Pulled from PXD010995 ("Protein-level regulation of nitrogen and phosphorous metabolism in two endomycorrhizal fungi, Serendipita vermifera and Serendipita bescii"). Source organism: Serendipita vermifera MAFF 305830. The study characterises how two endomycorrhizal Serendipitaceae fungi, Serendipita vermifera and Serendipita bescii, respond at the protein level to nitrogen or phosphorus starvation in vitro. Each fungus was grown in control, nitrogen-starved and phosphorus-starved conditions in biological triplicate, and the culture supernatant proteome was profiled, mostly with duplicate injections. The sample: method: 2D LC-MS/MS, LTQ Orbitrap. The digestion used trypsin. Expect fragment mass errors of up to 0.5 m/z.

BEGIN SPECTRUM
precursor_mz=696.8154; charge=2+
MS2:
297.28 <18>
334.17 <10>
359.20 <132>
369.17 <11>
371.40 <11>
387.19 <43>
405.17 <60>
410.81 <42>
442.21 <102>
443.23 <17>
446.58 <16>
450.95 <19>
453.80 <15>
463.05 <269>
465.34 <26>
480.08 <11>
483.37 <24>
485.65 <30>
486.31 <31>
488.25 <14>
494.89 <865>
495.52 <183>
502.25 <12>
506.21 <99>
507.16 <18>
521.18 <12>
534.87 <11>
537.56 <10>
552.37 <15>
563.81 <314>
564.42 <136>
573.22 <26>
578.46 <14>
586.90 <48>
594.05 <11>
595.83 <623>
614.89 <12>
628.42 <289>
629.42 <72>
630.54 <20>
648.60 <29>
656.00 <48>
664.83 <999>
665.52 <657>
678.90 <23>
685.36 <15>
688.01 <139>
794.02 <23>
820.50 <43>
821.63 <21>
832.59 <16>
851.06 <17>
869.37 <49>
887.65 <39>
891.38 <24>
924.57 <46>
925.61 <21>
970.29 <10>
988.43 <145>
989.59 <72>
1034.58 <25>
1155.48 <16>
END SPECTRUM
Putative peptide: SDSDPAKWM[Oxidation]PSR, 99%
PTMs: oxidation on M9 | Chemical formula: C58H89N17O21S | Calculated mass: 1391.6140 Da | Error: +1.6 ppm | Intensity explained: 40% | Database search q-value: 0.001 | From protein: GmrSD restriction endonucleases C-terminal domain-containing protein (M408DRAFT_52856, A0A0C3AST3) | Location: 138-149 | Observed mass: 1391.616 Da | Order taken from the database: S1-D2, S3-D4, K7-W8, P10-R12
Labelled peaks: y3+ +PSR (359.20) | y4+ +M[Oxidation] (506.21) | y6+ +KW (820.50) | y6++ (410.81) | y7+ +A (891.38) | y8+ +P (988.43) | y8++ (494.89) | y10++ +SD (595.83) | b4+ (405.17) | b6+ +PA (573.22) | b8+ +KW (887.65) | b9+ +M[Oxidation] (1034.58) | b4-H2O+ (387.19) | b8-H2O+ (869.37) | prec-H2O++ (688.01) | y4+ 13C (507.16) | y6+ 13C (821.63) | y8+ 13C (989.59)